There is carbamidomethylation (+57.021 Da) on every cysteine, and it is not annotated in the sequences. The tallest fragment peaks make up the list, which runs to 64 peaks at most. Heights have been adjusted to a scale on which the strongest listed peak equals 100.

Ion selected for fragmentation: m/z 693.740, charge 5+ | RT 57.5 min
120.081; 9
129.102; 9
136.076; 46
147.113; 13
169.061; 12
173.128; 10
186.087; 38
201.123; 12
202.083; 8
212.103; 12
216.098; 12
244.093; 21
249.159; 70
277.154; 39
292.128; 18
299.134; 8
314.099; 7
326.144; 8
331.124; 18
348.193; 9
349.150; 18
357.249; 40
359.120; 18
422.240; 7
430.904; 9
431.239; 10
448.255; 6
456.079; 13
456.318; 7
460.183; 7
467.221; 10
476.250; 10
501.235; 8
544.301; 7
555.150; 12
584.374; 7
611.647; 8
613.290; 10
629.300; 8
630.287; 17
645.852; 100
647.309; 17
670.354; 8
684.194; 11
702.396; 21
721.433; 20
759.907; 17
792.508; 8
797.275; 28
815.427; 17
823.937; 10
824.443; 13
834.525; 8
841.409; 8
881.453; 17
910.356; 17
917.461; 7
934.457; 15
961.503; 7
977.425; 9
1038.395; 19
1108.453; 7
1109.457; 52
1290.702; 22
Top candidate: GQYQGLSQDPN(deam)SLSNLDQDLPNNMIHQVPIK (possible) or GQYQGLSQDPNSLSN(deam)LDQDLPNNMIHQVPIK (possible) or GQYQGLSQDPNSLSNLDQDLPNNMIHQVPIK picked at isotope +1 (unlikely)
Species: Homo sapiens
Matched peaks (top candidate):
y(1)-H2O 129.10
Imm-Y 136.08
y(1) 147.11
b(2)-NH3 169.06
int(LS-CO) 173.13
b(2) 186.09
int(LS) 201.12
int(SN) 202.08
int(PN) 212.10
int(SQ) 216.10
int(QD) 244.09
int(QY) 292.13
int(PNN) 326.14
int(SQD) 331.12
b(3) 349.15
y(3) 357.25
int(DQD) 359.12
y(11)^3 430.90
y(11)^3 13C 431.24
y(4) 456.32
b(4)-NH3 460.18
y(5) 584.37
b(6)-H2O 629.30
b(6)-NH3 630.29
y(11)^2 645.85
b(6) 647.31
y(12)^2 702.40
y(6) 721.43
y(13)^2 759.91
y(14)-NH3^2 815.43
y(14)^2 823.94
y(14)^2 13C 824.44
y(7) 834.53
y(15)^2 881.45
b(9) 977.43
y(11) 1290.70

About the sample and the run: Sampled organism(s): Homo sapiens. Peptides were produced with trypsin as the protease. The experiment used HCD for fragmentation.